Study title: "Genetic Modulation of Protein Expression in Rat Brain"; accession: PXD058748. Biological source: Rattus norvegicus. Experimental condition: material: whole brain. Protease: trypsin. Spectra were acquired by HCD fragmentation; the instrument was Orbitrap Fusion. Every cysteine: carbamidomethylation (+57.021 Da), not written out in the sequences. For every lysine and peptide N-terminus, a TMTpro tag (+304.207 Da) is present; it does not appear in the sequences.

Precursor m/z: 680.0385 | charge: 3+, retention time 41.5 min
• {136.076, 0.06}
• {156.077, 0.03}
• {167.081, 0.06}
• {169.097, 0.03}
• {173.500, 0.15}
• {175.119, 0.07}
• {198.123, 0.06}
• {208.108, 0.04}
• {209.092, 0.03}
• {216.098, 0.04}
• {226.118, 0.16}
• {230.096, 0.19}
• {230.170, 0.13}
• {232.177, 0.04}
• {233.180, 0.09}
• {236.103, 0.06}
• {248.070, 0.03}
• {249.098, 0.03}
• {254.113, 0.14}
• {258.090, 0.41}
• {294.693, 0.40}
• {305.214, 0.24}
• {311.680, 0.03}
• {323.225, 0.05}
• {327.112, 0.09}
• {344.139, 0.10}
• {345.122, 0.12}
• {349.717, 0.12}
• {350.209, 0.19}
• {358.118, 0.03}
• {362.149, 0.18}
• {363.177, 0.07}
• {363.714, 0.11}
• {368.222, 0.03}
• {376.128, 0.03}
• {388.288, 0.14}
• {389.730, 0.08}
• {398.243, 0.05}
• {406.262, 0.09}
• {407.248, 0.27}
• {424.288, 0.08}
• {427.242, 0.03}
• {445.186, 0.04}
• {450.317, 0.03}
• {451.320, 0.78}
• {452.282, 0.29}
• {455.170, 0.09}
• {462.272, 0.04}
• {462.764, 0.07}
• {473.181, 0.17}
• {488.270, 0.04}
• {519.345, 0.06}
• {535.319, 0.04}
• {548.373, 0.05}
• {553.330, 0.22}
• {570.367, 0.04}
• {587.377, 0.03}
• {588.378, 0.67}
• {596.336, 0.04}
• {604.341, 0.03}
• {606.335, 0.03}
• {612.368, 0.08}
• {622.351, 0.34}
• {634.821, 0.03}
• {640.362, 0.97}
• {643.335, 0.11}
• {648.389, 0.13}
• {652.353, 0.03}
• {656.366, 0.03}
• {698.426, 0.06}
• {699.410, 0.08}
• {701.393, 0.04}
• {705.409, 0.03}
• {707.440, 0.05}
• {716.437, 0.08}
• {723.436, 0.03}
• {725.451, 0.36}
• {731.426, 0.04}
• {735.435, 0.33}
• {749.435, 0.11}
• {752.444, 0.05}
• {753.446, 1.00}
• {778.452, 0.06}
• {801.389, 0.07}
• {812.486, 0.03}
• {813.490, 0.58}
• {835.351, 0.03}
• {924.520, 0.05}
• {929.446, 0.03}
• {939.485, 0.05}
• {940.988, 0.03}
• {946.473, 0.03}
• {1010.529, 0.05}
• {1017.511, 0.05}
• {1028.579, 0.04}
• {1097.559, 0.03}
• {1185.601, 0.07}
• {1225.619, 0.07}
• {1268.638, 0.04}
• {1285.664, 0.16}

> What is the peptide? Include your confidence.
FTSIPCSQPQHK (confidence 0.99)

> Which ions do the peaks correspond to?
[(753.446, "b4"), (640.362, "b3"), (451.320, "y1"), (588.378, "y2"), (813.490, "y4"), (258.090, "PC internal"), (294.693, "y2^2+"), (725.451, "a4"), (622.351, "b3-H2O"), (735.435, "b4-H2O"), (452.282, "b1"), (407.248, "y4^2+"), (305.214, "whole tag"), (553.330, "b2"), (350.209, "y3-NH3^2+"), (230.096, "PC-CO internal"), (473.181, "PCSQ internal"), (226.118, "QP internal"), (1285.664, "y8"), (345.122, "PCS internal"), (643.335, "y8^2+"), (327.112, "PCS-H2O internal"), (612.368, "a3"), (716.437, "y3"), (699.410, "y3-NH3"), (424.288, "a1"), (462.764, "y5-NH3^2+"), (363.177, "PQH internal"), (1225.619, "b8"), (198.123, "QP-CO internal"), (698.426, "y3-H2O"), (1010.529, "b6"), (924.520, "y5-NH3"), (535.319, "b2-H2O"), (1028.579, "y6"), (1268.638, "y8-NH3"), (216.098, "SQ internal"), (570.367, "y2-H2O"), (376.128, "CSQ internal"), (358.118, "CSQ-H2O internal"), (1097.559, "b7"), (248.070, "CS internal"), (634.821, "y8-NH3^2+")]

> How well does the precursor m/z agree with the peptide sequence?
The m/z calculates to 680.0394, so the error is -1.3 ppm.

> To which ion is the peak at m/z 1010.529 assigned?
Assignment for m/z 1010.529: b6, i.e. the first 6 residues (FTSIPC), charge 1+.

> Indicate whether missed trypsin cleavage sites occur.
No.